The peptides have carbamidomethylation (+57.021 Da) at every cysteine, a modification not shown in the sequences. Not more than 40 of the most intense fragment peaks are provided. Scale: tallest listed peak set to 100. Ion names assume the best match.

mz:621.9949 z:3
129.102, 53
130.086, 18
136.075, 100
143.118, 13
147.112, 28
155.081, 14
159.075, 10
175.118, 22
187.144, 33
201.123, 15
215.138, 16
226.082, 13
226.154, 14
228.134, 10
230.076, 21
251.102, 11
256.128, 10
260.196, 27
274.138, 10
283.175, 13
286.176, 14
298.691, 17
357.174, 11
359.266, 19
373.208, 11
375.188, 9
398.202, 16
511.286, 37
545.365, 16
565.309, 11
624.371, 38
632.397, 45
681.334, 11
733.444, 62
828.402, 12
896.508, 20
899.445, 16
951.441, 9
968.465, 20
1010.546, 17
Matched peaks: y1-H2O 129.102, y1-NH3 130.086, imm Y 136.075, y1 147.112, b2 155.081, internal-PK 226.154, internal-LN 228.134, internal-ND 230.076, internal-SSV-H2O 256.128, y2 260.196, internal-SSV 274.138, b3 283.175, internal-SVV 286.176, y3 359.266, internal-SSVV 373.208, internal-TSSV 375.188, b4 398.202, b5 511.286, y5 545.365, b6 624.371, y6 632.397, y7 733.444, y8 896.508, b9-NH3 951.441, b9 968.465
Leading candidate: GPKDLLNDDYTSSVVLK
Certainty: very strong, 99%
Close rivals: none
Chemical formula: C82H134N20O29
Calculated mass: 1862.9626 Da
Precursor error: +0.2 ppm
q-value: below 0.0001
Protein match: Uncharacterized protein (PHATRDRAFT_50236, B7GDE6)
Position in protein: 11-27
Order not fixed by the main ion series: G1-P2, N7-D9, S13-V14

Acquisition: Sample organism: Phaeodactylum tricornutum. Conditions of this sample: material: cells. Protease for the digest: trypsin. What were the spectra measured on? Q Exactive Plus.